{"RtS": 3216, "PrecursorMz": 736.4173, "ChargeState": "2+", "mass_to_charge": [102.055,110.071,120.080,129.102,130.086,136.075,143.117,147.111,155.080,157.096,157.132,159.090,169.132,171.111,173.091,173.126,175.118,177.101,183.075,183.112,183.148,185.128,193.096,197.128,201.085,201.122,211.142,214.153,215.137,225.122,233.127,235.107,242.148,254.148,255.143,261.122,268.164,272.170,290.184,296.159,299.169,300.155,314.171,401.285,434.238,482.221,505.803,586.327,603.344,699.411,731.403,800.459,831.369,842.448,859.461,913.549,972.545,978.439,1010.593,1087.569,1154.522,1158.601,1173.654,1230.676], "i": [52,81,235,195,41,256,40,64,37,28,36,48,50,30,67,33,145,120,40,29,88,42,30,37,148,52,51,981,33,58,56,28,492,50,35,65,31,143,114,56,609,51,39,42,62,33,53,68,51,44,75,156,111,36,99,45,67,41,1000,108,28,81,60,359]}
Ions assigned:
y(1) +R: 175.118
y(2) +P: 272.170
y(5) +NTV: 586.327
y(6) +I: 699.411
y(7) +T: 800.459
y(8) +I: 913.549
y(9) +P: 1010.593
y(9)++: 505.803
y(10) +Y: 1173.654
y(11) +G: 1230.676
b(2) +(cam)-AL: 242.148
b(3) +G: 299.169
y(2)-NH3: 255.143
a(2): 214.153
int LG-CO: 143.117
int VP-CO: 169.132
int LG: 171.111
int TV-CO: 173.126
int TV-H2O: 183.112
int PI-CO: 183.148
int VP: 197.128
int TV: 201.122
int PI: 211.142
int IT: 215.137
int YP-CO: 233.127
int YP: 261.122
Imm-Y: 136.075
Likeliest peptide: (cam)-ALGYPITINTVPR
Assignment confidence: tentative, 50%
Neutral mass: 1470.820 Da

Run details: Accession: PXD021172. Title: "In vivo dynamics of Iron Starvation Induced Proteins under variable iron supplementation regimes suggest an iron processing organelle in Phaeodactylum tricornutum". The sample originates from Phaeodactylum tricornutum. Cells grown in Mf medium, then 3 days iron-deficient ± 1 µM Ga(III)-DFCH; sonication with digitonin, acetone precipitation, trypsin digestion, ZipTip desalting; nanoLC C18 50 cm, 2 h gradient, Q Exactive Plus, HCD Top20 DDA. Sample conditions: material: cells. Digestion was done with trypsin. These spectra were measured on Q Exactive Plus.